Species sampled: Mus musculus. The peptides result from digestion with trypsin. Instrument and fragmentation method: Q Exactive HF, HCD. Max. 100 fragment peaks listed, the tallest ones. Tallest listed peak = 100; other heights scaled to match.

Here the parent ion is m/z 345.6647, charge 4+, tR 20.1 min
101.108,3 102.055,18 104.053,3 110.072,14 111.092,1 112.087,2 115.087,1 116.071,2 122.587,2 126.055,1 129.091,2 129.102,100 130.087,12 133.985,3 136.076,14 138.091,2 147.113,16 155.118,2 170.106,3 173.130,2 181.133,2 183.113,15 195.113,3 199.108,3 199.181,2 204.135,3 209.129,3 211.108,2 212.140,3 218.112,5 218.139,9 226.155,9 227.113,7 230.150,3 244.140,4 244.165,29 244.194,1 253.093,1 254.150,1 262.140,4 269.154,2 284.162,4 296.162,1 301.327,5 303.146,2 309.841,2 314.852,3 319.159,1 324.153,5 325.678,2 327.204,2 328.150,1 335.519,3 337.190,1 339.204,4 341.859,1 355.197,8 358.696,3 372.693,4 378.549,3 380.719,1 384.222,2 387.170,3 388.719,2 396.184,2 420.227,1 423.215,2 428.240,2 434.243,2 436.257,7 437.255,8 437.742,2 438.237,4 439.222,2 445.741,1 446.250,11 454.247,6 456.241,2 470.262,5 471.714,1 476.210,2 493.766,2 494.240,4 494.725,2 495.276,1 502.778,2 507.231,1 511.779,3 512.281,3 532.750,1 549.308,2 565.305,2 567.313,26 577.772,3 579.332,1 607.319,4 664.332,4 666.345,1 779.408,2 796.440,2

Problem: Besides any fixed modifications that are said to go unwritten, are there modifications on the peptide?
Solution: No modifications to list.

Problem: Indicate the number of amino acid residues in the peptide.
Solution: The peptide is 11 residues long.

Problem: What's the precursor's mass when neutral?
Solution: Applying (m/z − 1.00728) × 4 yields 1378.630 Da.

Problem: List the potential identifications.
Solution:
* SRYSLHENMDK - 0.99

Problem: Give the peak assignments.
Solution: 101.108 [imm(K)], 102.055 [imm(E)], 104.053 [imm(M)], 110.072 [imm(H)], 112.087 [imm(R-NH3)], 129.102 [y1-H2O], 130.087 [y1-NH3], 136.076 [imm(Y)], 147.113 [y1], 227.113 [b2-NH3], 244.140 [b2], 262.140 [y2], 372.693 [b6++], 387.170 [y6++], 494.240 [b4], 607.319 [b5]

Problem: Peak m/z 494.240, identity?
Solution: mz=494.240; ion=b4; description=the first 4 residues (SRYS), charge 1+

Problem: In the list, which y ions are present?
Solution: y1, y2 and y6.

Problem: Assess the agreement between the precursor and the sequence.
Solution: m/z (calc) = 345.6648; error = -0.2 ppm.